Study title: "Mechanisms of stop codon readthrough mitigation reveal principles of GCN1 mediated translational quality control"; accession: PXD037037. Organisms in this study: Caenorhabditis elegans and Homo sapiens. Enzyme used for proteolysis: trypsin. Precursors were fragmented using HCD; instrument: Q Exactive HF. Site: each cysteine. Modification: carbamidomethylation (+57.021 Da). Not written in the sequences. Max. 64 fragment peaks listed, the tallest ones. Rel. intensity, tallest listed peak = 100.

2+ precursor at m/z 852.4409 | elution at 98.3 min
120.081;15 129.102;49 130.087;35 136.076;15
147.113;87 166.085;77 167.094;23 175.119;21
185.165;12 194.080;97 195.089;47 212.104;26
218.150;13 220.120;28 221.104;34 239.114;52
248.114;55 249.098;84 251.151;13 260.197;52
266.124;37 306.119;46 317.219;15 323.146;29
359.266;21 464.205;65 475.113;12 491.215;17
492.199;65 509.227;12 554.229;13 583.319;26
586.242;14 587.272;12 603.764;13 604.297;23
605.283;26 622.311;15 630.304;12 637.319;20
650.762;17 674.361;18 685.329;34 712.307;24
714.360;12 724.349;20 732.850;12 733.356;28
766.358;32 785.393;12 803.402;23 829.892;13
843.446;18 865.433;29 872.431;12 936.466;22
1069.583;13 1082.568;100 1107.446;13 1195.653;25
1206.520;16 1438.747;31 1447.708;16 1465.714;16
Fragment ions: 147.113 (y1 +K), 218.150 (y2 +A), 317.219 (y3 +V), 583.319 (y5 +HE), 714.360 (y6 +M), 785.393 (y7 +A), 872.431 (y8 +S), 1082.568 (y10 +PI), 1195.653 (y11 +L), 1438.747 (y13 +GW), 266.124 (b2 +QH), 323.146 (b3 +G), 509.227 (b4 +W), 622.311 (b5 +L), 129.102 (y1-H2O), 130.087 (y1-NH3), 248.114 (b2-H2O), 249.098 (b2-NH3), 306.119 (b3-NH3), 491.215 (b4-H2O), 492.199 (b4-NH3), 604.297 (b5-H2O), 605.283 (b5-NH3), 685.329 (b12-H2O++), 167.094 (internal-HG-CO), 195.089 (internal-HG)
Call: QHGWLPISAMHEVAK
Confidence: secure
Mods: none
Formula: C77H118N22O20S
Monoisotopic mass: 1702.8613 Da
Intensity explained: 49%
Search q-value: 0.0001
Source protein: Probable NADH dehydrogenase [ubiquinone] flavoprotein 2, mitochondrial (nduv-2, Q20719)
Position in protein: 78-92
Species: Caenorhabditis elegans